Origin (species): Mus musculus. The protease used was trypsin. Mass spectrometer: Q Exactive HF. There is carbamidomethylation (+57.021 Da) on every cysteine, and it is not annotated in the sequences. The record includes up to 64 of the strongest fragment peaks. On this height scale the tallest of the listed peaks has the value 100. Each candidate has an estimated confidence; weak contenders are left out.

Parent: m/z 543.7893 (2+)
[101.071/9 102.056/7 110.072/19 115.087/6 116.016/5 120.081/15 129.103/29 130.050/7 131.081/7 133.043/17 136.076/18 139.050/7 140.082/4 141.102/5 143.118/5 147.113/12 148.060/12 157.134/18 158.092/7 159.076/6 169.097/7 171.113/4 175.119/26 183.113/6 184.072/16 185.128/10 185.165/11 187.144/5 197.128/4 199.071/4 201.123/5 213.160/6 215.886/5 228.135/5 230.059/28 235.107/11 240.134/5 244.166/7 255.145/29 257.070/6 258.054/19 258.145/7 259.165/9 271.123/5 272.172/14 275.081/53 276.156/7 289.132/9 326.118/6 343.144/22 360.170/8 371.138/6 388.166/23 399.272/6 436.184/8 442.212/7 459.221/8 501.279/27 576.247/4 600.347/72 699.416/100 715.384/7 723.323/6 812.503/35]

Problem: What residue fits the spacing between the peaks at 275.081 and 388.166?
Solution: That is a gap of 113.085, so it matches leucine or isoleucine (L/I) (residue mass 113.084).

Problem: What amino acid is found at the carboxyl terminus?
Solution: Arginine (R).

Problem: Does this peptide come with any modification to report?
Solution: No modifications to list.

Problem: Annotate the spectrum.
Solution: 101.071 [Q immonium], 133.043 [a1+], 158.092 [y1-NH3+], 175.119 [y1+], 183.113 [internal-VT-H2O], 185.165 [internal-IV-CO], 201.123 [internal-VT], 213.160 [internal-IV], 228.135 [internal-NI], 255.145 [y2-NH3+], 257.070 [b2-H2O+], 258.054 [b2-NH3+], 272.172 [y2+], 275.081 [b2+], 360.170 [a3+], 371.138 [b3-NH3+], 388.166 [b3+], 501.279 [y4+], 600.347 [y5+], 699.416 [y6+], 812.503 [y7+]

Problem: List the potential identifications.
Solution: CNIVVTQPR
Confidence: 0.99